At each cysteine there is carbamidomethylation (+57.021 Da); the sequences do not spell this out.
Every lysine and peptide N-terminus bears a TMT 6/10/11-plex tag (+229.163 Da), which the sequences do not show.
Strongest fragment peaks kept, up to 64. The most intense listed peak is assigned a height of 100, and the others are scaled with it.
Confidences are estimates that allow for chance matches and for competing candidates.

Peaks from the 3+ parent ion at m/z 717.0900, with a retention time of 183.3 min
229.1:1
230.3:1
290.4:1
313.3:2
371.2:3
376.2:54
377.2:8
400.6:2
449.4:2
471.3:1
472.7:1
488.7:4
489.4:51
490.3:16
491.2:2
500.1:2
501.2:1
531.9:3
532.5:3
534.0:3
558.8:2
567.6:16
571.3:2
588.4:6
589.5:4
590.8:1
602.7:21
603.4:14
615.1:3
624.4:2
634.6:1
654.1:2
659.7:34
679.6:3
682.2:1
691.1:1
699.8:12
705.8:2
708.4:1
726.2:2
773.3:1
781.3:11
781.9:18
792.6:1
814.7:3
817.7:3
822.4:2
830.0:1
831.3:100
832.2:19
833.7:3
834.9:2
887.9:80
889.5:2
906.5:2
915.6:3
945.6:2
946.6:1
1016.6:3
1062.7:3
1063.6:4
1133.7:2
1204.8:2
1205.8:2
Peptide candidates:
  LASLQ[Deamidated]TAFAALDEVIK | strong
PTMs: deamidation on Q5; Molecular formula: C93[13C]8H167N19[15N]2O29; Monoisotopic mass: 2148.2448 Da; Explained intensity: 74%; Bond coverage: 8 of 15; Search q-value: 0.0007; Protein's organism: Paratrimastix pyriformis; Observed mass: 2148.248 Da
Annotated peaks: 376.2 -> y1, 377.2 -> y1 isotope, 489.4 -> y2, 490.3 -> y2 isotope, 531.9 -> b8^2, 567.6 -> b9^2, 588.4 -> y3, 602.7 -> b10^2, 659.7 -> b11^2, 781.9 -> b13^2, 831.3 -> b14^2, 887.9 -> b15^2, 915.6 -> b7, 1016.6 -> y7, 1062.7 -> b8, 1133.7 -> b9

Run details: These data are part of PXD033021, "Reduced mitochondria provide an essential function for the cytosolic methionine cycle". The sample was obtained from Paratrimastix pyriformis. Experimental condition: material: cells; tmt channels: differential centrifugation subcellular fractions (LOPIT). Proteins were proteolysed with trypsin. The instrument was Orbitrap Fusion, and the fragmentation method was CID. Fragments were measured at unit resolution, so match them within 0.5 m/z.